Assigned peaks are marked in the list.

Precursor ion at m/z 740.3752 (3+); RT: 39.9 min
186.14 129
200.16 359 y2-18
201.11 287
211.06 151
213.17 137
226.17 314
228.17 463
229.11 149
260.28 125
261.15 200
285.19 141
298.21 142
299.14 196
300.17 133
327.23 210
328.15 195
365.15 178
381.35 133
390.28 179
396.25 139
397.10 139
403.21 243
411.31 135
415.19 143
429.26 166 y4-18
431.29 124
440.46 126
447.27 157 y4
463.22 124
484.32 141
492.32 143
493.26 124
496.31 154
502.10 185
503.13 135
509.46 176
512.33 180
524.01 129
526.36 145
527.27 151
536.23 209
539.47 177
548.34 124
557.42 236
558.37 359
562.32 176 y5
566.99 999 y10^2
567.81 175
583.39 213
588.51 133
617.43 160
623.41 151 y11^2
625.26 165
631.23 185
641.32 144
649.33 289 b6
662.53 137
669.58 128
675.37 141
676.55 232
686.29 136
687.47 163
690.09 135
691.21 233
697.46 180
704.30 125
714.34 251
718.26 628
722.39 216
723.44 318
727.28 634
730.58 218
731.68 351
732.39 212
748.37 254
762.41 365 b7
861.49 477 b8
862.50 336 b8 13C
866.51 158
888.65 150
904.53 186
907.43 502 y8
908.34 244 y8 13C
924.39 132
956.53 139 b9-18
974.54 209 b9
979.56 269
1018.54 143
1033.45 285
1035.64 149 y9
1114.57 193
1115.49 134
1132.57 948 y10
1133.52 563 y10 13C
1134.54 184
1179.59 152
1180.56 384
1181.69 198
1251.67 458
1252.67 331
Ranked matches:
  LSGDEFIVLLPQTDEDQTAK (high, 99%)
Chemical formula: C97H155N23O36; Theoretical neutral mass: 2218.1005 Da; Error: +1.5 ppm; Explained intensity: 27%; Bonds covered: 9 of 19; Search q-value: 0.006; Observed mass: 2218.104 Da

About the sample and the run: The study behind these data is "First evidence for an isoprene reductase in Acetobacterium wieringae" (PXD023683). Experimental condition: organism: enrichment culture (Acetobacterium wieringae and Comamonas sp.); material: cells; medium: H2/bicarbonate minimal medium; treatment: no isoprene; time: 10 days. Digestion of the proteins employed trypsin. Instrument and fragmentation method: Orbitrap Fusion Lumos, HCD. Low-resolution MS/MS; allow 0.5 m/z on fragment masses.